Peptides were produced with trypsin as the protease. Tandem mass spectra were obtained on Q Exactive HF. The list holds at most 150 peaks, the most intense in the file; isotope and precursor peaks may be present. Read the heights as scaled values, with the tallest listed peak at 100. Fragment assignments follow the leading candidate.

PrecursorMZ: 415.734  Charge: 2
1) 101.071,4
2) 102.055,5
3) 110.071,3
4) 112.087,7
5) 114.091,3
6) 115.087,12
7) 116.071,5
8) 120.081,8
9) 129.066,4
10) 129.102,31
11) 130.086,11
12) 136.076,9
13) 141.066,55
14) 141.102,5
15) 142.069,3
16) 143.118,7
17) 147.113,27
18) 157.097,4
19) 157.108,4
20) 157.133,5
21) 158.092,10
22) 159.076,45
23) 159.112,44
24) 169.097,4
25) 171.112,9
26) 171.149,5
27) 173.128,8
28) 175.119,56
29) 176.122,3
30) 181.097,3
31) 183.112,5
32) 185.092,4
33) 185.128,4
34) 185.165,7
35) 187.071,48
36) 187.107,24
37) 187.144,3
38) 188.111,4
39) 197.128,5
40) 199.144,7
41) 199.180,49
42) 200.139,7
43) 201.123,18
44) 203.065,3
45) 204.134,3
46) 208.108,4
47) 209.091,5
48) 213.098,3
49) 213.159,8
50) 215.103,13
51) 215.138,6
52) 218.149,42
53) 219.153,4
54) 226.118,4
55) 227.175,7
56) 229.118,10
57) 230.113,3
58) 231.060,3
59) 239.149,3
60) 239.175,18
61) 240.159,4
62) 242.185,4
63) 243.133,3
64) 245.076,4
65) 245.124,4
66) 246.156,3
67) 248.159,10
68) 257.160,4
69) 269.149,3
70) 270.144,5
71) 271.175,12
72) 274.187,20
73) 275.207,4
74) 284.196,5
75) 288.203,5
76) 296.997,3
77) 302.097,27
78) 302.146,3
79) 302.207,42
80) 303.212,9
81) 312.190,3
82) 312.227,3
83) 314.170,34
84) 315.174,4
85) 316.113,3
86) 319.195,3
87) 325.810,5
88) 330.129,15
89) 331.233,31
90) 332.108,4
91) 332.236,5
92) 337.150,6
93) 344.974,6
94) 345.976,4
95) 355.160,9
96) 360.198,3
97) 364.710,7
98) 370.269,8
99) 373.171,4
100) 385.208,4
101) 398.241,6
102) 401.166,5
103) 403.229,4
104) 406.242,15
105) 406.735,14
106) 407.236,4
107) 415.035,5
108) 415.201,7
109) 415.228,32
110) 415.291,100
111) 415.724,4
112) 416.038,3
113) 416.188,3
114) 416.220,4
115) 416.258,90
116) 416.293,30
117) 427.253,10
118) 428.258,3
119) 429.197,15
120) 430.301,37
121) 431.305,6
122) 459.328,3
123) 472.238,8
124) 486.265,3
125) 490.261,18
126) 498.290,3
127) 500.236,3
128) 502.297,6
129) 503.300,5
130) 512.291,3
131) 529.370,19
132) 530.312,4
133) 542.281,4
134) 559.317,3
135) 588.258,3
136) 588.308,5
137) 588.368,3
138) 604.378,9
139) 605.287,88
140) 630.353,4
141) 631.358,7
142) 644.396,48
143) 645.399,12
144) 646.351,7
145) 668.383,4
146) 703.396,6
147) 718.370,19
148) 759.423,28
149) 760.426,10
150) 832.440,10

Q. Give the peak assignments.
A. 147.113 [y1], 218.149 [y2], 331.233 [y3], 430.301 [y4], 529.370 [y5], 644.396 [y6], 759.423 [y7], 187.071 [b2], 302.097 [b3], 401.166 [b4], 500.236 [b5], 129.102 [y1-H2O], 130.086 [y1-NH3], 200.139 [y2-H2O], 201.123 [y2-NH3], 159.076 [a2], 373.171 [a4], 472.238 [a5], 284.196 [VIA internal], 312.227 [VVI internal], 314.170 [DVV internal], 330.129 [DDV internal], 427.253 [DVVI internal], 429.197 [DDVV internal], 219.153 [y2 M+1], 315.174 [DVV internal M+1], 332.236 [y3 M+1], 428.258 [DVVI internal M+1], 431.305 [y4 M+1], 645.399 [y6 M+1], 760.426 [y7 M+1]

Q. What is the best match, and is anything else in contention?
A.
1. ADDVVIAK	0.99

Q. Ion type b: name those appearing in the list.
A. b2, b3, b4 and b5.

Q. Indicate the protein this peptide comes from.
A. protein disulfide-isomerase (PDIL2-1, A0A2B4T1J6), residues 68 to 75 (not unique: other genes encoding it, 1).